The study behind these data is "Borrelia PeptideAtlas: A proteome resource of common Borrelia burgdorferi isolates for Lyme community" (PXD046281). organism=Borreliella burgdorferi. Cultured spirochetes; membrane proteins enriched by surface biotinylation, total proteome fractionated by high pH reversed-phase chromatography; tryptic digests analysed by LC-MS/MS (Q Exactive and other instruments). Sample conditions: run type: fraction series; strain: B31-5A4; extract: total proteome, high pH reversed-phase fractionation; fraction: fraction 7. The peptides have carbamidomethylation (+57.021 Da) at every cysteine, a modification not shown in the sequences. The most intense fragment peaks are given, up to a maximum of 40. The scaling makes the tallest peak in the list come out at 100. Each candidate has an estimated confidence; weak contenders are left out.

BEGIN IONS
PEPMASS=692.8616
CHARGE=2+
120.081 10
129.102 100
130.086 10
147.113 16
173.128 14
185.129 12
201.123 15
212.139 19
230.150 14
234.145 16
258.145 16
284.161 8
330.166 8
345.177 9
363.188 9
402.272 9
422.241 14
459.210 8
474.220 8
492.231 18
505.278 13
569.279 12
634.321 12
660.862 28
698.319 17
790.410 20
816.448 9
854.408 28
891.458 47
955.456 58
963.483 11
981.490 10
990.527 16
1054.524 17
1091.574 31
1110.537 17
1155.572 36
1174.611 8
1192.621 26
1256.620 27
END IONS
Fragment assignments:
147.113 y_1 +K
422.241 y_3 +FQ
569.279 y_4 +M[Oxidation]
698.319 y_5 +E
854.408 y_7 +GV
955.456 y_8 +T
1054.524 y_9 +V
1155.572 y_10 +T
1256.620 y_11 +T
230.150 b_2 +KT
816.448 b_8
963.483 b_9 +M[Oxidation]
129.102 y_1-H2O
130.086 y_1-NH3
258.145 y_2-NH3
505.278 y_4-CH4SO
634.321 y_5-CH4SO
790.410 y_7-CH4SO
891.458 y_8-CH4SO
990.527 y_9-CH4SO
1091.574 y_10-CH4SO
1192.621 y_11-CH4SO
212.139 b_2-H2O
1174.611 b_11-CH4SO
660.862 precursor-CH4SO^2+
173.128 int(TV-CO)
201.123 int(TV)
120.081 F immonium
Peptide call: KTTVTGVEM[Oxidation]FQK
Est. probability: 0.99
Next best: none in contention
Mods: oxidation on M9; Mass error: +1.3 ppm; Share of listed intensity explained: 83%; Measured neutral mass: 1383.709 Da; Order not fixed by the main ion series: G6-V7, F10-Q11